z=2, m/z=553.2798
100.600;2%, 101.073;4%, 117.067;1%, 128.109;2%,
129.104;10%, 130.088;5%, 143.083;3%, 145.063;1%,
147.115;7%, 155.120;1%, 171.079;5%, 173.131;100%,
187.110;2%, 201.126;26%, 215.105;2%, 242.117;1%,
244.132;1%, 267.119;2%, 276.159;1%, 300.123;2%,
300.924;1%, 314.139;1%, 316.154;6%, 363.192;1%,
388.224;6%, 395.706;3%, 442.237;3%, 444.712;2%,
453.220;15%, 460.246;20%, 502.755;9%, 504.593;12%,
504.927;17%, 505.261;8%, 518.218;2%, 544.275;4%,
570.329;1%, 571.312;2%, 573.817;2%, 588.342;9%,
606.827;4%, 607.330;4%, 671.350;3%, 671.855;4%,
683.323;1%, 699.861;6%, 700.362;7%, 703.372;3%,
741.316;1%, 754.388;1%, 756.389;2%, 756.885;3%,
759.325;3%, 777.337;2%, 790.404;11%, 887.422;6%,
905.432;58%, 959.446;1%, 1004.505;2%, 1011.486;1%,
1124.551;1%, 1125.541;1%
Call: TVDSDKPSEK
Est. probability: 0.99
Modified residues: none; Calculated mass: 1104.5299 Da; Cleavages seen: 9 of 9; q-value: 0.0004; Neutral mass: 1104.545 Da; Peptide ends: one end was not made by the enzyme; Residues whose order the peaks leave open: none
Fragment matches: 129.10 (y1-H2O), 130.09 (y1-NH3), 147.12 (y1), 173.13 (a2), 187.11 (int(VD-CO)), 201.13 (b2), 215.11 (int(VD)), 244.13 (int(DK)), 276.16 (y2), 314.14 (int(PSE)), 316.15 (b3), 363.19 (y3), 395.71 (y7++), 442.24 (y4-H2O), 453.22 (y8++), 460.25 (y4), 502.76 (y9++), 518.22 (b5), 544.28 (prec-H2O++), 570.33 (y5-H2O), 571.31 (y5-NH3), 588.34 (y5), 703.37 (y6), 790.40 (y7), 887.42 (y8-H2O), 905.43 (y8), 959.45 (b9), 1004.51 (y9)

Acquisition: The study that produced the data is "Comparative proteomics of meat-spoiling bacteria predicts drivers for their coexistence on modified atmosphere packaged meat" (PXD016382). Conditions of this sample: material: bacterial cells; medium: meat simulation medium; time: exponential growth phase. Protein cleavage by trypsin. MS instrument: Q Exactive HF-X | fragmentation: HCD.